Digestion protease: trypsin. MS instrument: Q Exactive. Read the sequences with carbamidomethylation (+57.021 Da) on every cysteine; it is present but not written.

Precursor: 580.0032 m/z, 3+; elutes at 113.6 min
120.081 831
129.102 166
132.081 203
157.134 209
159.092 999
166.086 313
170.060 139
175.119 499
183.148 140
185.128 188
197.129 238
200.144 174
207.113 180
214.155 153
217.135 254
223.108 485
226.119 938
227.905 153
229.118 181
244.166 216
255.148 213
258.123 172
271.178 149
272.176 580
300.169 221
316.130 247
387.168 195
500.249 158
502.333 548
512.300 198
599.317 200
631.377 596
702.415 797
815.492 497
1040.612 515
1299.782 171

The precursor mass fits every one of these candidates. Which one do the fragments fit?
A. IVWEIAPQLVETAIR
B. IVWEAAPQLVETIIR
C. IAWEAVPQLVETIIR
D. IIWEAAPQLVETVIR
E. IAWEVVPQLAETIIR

Answer: E

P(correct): 0.99
Assignments: imm W at 159.09; int(PQ) at 226.12; y_6 at 702.42; y_5 at 631.38; y_4 at 502.33; y_9 at 1040.61; y_1 at 175.12; y_7 at 815.49; int(WE) at 316.13; int(VP) at 197.13; a_2 at 157.13; b_5 at 599.32; y_9-NH3^2+ at 512.30; int(AWE) at 387.17; b_2 at 185.13; int(EV) at 229.12; int(AW) at 258.12; b_4 at 500.25; y_2-NH3 at 271.18